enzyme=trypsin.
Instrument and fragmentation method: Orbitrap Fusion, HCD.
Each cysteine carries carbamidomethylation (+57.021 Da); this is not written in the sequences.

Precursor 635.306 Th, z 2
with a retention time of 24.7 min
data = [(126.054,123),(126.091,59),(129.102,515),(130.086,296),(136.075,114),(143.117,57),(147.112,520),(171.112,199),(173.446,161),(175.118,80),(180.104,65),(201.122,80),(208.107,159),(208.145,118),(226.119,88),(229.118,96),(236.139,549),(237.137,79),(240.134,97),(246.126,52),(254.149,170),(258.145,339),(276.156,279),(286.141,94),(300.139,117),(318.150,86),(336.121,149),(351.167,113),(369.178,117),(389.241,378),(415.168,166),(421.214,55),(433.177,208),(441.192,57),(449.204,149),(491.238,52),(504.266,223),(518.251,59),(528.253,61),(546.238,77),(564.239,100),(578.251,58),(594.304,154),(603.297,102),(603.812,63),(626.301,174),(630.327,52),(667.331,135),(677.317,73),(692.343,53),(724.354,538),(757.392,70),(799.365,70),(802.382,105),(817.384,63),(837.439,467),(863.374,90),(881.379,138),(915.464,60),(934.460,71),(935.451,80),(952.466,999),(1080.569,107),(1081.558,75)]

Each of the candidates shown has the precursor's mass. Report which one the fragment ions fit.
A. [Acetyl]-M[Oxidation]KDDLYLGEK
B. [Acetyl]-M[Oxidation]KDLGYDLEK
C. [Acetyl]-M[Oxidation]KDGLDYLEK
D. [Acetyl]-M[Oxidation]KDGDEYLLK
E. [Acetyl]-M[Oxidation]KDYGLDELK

B fits best.

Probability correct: 90%
Marked peaks:
129.10 y1-H2O
130.09 y1-NH3
136.08 imm(Y)
143.12 int. LG-CO
147.11 y1
171.11 int. LG
201.12 int. DL-CO
229.12 int. DL
254.15 b2-CH4SO
258.15 y2-H2O
276.16 y2
286.14 int. DLG
300.14 b2-H2O
318.15 b2
336.12 int. GYD
369.18 b3-CH4SO
389.24 y3
415.17 b3-H2O
433.18 b3
441.19 b7^2
449.20 int. DLGY
504.27 y4
528.25 b4-H2O
626.30 prec-H2O^2
667.33 y5
724.35 y6
837.44 y7
863.37 b7-H2O
881.38 b7
934.46 y8-H2O
935.45 y8-NH3
952.47 y8
1080.57 y9